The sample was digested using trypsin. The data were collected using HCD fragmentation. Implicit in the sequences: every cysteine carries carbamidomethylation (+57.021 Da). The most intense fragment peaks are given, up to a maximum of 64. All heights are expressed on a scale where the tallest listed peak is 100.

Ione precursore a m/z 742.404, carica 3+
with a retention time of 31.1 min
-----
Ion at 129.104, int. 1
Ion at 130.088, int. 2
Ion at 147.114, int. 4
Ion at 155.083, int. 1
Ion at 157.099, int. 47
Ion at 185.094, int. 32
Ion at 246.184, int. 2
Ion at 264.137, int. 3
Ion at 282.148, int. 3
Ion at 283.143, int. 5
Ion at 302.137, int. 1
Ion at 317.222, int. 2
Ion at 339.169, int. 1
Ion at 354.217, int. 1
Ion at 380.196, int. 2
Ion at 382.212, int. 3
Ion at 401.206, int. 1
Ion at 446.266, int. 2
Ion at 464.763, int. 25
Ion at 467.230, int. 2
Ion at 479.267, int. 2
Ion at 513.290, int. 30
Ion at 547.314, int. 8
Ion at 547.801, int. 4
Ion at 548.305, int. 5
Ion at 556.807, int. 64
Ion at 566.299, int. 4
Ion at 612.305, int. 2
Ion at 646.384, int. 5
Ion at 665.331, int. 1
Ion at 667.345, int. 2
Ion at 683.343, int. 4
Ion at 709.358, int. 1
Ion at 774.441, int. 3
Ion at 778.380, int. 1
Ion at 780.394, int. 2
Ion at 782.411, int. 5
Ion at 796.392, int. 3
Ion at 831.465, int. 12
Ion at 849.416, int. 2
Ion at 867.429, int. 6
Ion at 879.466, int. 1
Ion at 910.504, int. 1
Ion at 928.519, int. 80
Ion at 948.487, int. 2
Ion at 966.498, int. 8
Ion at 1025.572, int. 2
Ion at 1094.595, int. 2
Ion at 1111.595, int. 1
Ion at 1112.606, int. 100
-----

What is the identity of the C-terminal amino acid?
That is lysine (K).

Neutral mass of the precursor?
2224.190 Da = 3 × (m/z − 1.00728).

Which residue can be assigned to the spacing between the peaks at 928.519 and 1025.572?
That is a gap of 97.053, so it matches proline (P) (residue mass 97.053).

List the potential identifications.
M[+15.9949]PILGLGTWKSPPGQVTEAVK, strong, 90%

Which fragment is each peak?
- 147.114: y1
- 246.184: y2
- 317.222: y3
- 446.266: y4
- 547.314: y5
- 646.384: y6
- 774.441: y7
- 831.465: y8
- 928.519: y9
- 464.763: y9 2+
- 1025.572: y10
- 513.290: y10 2+
- 1112.606: y11
- 556.807: y11 2+
- 129.104: y1-H2O
- 130.088: y1-NH3
- 910.504: y9-H2O
- 1094.595: y11-H2O
- 547.801: y11-H2O 2+
- 548.305: b10-H2O 2+
- 155.083: internal PG
- 157.099: internal SP-CO
- 185.094: internal SP
- 264.137: internal SPP-H2O
- 282.148: internal SPP
- 283.143: internal PGQ
- 302.137: internal TEA
- 339.169: internal SPPG
- 380.196: internal PPGQ
- 382.212: internal PGQV
- 401.206: internal VTEA
- 479.267: internal PPGQV
- 612.305: internal PGQVTE

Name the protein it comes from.
Aldo-keto reductase family 1 member B1 (AKR1B1, P15121), residues 13 to 33.

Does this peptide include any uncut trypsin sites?
No cut occurred after K10, so the count is 1.

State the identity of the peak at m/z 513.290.
The identity of the m/z 513.290 peak is y10 2+: the last 10 residues (PPGQVTEAVK), charge 2+.